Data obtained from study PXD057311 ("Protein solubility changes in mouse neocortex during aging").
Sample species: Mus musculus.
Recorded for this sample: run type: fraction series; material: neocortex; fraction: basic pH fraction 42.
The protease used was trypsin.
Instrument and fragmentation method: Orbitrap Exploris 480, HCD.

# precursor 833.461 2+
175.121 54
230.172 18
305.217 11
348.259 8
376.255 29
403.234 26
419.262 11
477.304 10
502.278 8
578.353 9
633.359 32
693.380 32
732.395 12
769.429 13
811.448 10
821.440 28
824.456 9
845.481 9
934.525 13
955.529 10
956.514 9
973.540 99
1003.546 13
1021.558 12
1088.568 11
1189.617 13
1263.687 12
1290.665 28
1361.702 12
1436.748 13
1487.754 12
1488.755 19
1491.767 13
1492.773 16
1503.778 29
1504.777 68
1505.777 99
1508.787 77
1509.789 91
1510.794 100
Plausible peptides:
* (tmtpro)-ATTDQLSLEVER | 0.99
Modifications: a TMTpro tag on the N-terminus
Theoretical neutral mass: 1664.8906 Da
Intensity explained: 42%
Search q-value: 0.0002
Protein: Nesprin-1 (Syne1, Q6ZWR6)
Residues: 1948-1959
Residues whose order the peaks leave open: L8-E9, V10-E11
Peak labels:
m/z 973.540: y8
m/z 175.121: y1
m/z 693.380: b4
m/z 376.255: b1
m/z 821.440: b5
m/z 1290.665: y11
m/z 403.234: y3
m/z 1189.617: y10
m/z 1003.546: b7-H2O
m/z 934.525: b6
m/z 732.395: y6
m/z 1021.558: b7
m/z 1263.687: b9
m/z 1088.568: y9
m/z 305.217: cleaved tag
m/z 477.304: b2
m/z 955.529: y8-H2O
m/z 845.481: y7
m/z 578.353: b3
m/z 956.514: y8-NH3
m/z 824.456: p-H2O^2+
m/z 348.259: a1